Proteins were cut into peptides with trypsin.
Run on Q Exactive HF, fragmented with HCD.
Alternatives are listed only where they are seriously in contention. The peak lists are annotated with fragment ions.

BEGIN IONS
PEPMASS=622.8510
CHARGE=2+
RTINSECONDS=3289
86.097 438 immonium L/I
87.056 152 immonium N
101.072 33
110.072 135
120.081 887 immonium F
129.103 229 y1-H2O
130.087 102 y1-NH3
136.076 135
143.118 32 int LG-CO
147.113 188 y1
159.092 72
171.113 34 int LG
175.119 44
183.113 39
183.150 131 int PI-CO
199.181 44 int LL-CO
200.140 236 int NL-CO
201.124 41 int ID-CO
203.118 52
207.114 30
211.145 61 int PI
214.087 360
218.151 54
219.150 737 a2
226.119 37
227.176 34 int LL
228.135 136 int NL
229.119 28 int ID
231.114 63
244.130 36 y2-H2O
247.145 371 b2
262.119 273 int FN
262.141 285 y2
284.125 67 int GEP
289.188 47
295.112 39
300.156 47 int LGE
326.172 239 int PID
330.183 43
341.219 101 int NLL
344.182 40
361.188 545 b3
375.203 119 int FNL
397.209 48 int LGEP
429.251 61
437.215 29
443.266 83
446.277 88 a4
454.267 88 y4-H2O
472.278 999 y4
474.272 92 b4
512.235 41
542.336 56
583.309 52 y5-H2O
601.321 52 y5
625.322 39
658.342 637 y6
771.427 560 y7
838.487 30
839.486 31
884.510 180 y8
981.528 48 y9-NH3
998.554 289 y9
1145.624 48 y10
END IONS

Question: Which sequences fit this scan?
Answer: VFNLLGEPIDK (confidence 99%)

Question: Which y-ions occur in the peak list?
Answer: y1, y2, y4, y5, y6, y7, y8, y9 and y10.